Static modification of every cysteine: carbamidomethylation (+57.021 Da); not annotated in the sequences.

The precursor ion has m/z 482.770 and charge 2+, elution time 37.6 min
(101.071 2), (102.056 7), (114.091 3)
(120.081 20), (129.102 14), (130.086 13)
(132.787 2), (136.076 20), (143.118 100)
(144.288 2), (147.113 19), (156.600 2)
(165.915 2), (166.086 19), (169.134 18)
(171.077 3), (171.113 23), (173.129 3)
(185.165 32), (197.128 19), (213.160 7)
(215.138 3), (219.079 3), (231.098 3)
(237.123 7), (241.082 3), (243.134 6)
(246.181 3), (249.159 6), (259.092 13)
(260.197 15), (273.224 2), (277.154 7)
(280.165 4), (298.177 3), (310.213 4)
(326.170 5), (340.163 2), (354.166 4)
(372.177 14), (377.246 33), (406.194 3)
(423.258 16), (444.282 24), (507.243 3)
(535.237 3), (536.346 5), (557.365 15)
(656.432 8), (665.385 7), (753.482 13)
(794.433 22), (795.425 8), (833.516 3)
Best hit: GLEEIYLK [0.99]
Modifications: none
Chemical formula: C45H73N9O14
Explained intensity: 54%
Cleavages seen: 6 of 7
Annotation: 147.113: y1, 260.197: y2, 423.258: y3, 536.346: y4, 665.385: y5, 794.433: y6, 171.113: b2, 129.102: y1-H2O, 130.086: y1-NH3, 143.118: a2, 215.138: int. LE-CO, 231.098: int. EE-CO, 241.082: int. EE-H2O, 243.134: int. LE, 249.159: int. IY-CO, 259.092: int. EE, 277.154: int. IY, 354.166: int. LEE-H2O, 372.177: int. LEE, 406.194: int. EIY, 535.237: int. EEIY, 102.056: immonium E, 136.076: immonium Y

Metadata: The proteins underwent trypsin digestion. The measurements used Q Exactive HF as the mass spectrometer and HCD for fragmentation.